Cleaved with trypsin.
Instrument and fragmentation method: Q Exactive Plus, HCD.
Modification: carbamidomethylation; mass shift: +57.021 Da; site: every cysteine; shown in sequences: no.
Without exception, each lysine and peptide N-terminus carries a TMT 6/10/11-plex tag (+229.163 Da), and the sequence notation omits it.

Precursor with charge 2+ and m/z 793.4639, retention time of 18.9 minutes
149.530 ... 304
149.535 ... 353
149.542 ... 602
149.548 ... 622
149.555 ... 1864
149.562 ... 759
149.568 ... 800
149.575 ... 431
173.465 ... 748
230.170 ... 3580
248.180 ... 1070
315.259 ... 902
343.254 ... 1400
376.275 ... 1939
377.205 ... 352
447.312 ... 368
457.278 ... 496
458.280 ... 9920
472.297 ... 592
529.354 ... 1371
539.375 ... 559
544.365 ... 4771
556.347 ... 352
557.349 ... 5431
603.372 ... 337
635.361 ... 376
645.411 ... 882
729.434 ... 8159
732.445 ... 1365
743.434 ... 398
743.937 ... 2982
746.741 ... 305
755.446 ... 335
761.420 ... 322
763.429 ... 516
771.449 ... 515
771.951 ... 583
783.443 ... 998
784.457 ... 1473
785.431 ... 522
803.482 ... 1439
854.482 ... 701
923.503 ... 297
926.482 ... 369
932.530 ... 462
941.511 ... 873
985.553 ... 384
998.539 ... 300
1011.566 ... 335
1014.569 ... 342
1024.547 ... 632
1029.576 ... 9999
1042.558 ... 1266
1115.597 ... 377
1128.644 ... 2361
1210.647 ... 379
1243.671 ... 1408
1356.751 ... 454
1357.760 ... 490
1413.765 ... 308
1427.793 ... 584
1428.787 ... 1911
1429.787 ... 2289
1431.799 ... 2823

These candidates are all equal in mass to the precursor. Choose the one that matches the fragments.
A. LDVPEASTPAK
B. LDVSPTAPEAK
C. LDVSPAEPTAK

Answer: A

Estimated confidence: firm, 99%
Identified fragments: tag ion = 230.170, a1 = 315.259, b1 = 343.254, y1 = 376.275, y2 = 447.312, b2 = 458.280, a3 = 529.354, y3 = 544.365, b3 = 557.349, y4 = 645.411, y5 = 732.445, a5 = 755.446, b5 = 783.443, prec-18^2+ = 784.457, y6 = 803.482, b6 = 854.482, b7-18 = 923.503, y7 = 932.530, b7 = 941.511, y8-18 = 1011.566, a8 = 1014.569, b8-18 = 1024.547, y8 = 1029.576, b8 = 1042.558, y9 = 1128.644, b10 = 1210.647, y10 = 1243.671